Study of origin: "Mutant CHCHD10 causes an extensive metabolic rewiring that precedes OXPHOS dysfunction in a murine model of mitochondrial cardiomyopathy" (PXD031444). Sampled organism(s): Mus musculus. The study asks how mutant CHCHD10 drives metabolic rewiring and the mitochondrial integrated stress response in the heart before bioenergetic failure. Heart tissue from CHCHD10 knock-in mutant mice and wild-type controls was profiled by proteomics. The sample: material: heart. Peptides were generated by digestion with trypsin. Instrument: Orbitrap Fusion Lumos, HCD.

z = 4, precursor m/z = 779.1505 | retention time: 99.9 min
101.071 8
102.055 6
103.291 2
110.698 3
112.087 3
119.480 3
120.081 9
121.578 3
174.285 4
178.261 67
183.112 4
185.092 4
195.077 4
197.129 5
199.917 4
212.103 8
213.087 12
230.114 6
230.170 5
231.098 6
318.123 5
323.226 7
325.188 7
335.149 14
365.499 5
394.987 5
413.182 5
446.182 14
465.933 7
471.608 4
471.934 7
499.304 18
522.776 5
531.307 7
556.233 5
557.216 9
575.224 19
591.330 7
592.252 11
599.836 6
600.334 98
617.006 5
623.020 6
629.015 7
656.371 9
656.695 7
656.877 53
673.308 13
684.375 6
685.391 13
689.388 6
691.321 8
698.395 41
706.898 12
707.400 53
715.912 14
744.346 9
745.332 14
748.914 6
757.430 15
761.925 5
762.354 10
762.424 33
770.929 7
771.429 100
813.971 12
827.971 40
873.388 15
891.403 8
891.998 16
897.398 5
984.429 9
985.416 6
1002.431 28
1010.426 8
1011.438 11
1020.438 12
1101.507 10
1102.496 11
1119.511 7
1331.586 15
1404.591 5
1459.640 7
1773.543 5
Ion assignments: no assignments
Rank 1: unassigned